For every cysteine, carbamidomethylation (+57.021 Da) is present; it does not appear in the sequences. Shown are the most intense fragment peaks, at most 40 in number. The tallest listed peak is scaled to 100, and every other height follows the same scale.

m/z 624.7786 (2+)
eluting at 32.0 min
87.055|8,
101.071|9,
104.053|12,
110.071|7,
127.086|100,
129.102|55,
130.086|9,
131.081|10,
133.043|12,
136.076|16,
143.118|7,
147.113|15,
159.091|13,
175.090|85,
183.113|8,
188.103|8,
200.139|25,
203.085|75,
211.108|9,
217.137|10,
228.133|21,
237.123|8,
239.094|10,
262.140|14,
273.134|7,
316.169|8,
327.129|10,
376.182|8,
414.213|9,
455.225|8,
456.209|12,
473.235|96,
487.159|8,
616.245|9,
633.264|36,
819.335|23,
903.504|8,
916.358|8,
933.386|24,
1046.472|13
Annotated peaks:
* 147.113 = y1 +K
* 262.140 = y2 +D
* 376.182 = y3 +N
* 473.235 = y4 +P
* 633.264 = y5 +C
* 933.386 = y7 +NW
* 1046.472 = y8 +L
* 203.085 = b2 +AM
* 316.169 = b3 +L
* 129.102 = y1-H2O
* 130.086 = y1-NH3
* 455.225 = y4-H2O
* 456.209 = y4-NH3
* 616.245 = y5-NH3
* 916.358 = y7-NH3
* 175.090 = a2
* 200.139 = LN-CO internal
* 228.133 = LN internal
* 327.129 = PND internal
* 414.213 = LNW internal
* 487.159 = CPND internal
* 87.055 = imm. N
* 104.053 = imm. M
* 133.043 = imm. C(cam)
* 159.091 = imm. W
Candidate: AMLNWCPNDK
Estimated confidence: 99%
Lower-ranked matches: n/a
Chemical formula: C53H81N15O16S2
Theoretical neutral mass: 1247.5427 Da
Backbone bonds with an ion: 7 of 9
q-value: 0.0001
Measured neutral mass: 1247.543 Da
Order not shown by the fragments: A1-M2, N4-W5

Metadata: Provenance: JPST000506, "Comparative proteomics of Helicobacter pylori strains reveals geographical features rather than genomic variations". The protein sample was treated with trypsin for digestion.